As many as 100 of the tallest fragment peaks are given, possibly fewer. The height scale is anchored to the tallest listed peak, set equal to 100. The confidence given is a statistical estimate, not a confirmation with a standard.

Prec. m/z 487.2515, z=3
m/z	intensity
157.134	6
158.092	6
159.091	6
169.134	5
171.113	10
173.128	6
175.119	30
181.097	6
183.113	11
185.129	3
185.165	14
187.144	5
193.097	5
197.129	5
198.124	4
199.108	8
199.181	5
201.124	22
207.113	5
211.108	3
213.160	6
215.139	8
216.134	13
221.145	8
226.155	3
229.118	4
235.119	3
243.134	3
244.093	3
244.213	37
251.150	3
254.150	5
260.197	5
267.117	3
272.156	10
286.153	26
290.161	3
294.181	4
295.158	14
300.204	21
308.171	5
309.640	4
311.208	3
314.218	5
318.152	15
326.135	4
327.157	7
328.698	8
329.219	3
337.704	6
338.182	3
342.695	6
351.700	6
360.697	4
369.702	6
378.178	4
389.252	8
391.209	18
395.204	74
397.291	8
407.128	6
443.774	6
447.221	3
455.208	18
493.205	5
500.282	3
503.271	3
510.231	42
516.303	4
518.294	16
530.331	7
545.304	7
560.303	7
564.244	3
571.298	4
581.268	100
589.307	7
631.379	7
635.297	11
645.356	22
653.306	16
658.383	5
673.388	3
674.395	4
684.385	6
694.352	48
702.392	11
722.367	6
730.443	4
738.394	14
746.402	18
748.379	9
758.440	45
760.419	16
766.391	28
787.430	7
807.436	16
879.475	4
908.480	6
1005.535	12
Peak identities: 175.119 -> y1+; 338.182 -> y2+; 395.204 -> y3+; 510.231 -> y4+; 581.268 -> y5+; 694.352 -> y6+; 807.436 -> y7+; 908.480 -> y8+; 1005.535 -> y9+; 503.271 -> y9++; 318.152 -> b3+; 455.208 -> b4+; 653.306 -> b6+; 327.157 -> b6++; 766.391 -> b7+; 879.475 -> b8+; 158.092 -> y1-NH3+; 378.178 -> y3-NH3+; 493.205 -> y4-NH3+; 564.244 -> y5-NH3+; 254.150 -> b3-CH4SO+; 391.209 -> b4-CH4SO+; 589.307 -> b6-CH4SO+; 635.297 -> b6-H2O+; 702.392 -> b7-CH4SO+; 748.379 -> b7-H2O+; 738.394 -> a7+; 157.134 -> internal IA-CO; 171.113 -> internal GL; 181.097 -> internal PT-H2O; 185.129 -> internal IA; 187.144 -> internal TI-CO; 197.129 -> internal TI-H2O; 199.108 -> internal PT; 215.139 -> internal TI; 235.119 -> internal HP; 244.093 -> internal ADG; 251.150 -> internal LH; 308.171 -> internal GLH
Suggested sequence: M[Oxidation]GLHPTIIADGYR
Estimated confidence: near certain
Error: +2.6 ppm | Cleavages seen: 10 of 12 | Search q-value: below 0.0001 | Source protein: CCT-theta (EHI_140600, C4M3N2) | Location: 111-123 | Taxon: Entamoeba histolytica | Stretches of unproven order: M1-L3

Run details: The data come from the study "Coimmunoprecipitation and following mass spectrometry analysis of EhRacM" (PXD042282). The analysed material came from Entamoeba histolytica HM-1:IMSS. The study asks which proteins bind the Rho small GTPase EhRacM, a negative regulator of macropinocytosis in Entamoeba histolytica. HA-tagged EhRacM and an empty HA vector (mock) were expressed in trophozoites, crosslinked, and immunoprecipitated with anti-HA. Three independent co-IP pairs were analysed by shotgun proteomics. Sample conditions: strain: HM-1:IMSS; material: trophozoites; genotype: empty vector (pEhEx-HA mock); treatment: DSP crosslinking; medium: BIS medium; extract: anti-HA co-immunoprecipitation eluate. The digest was prepared with trypsin. Instrument | Orbitrap Fusion Lumos.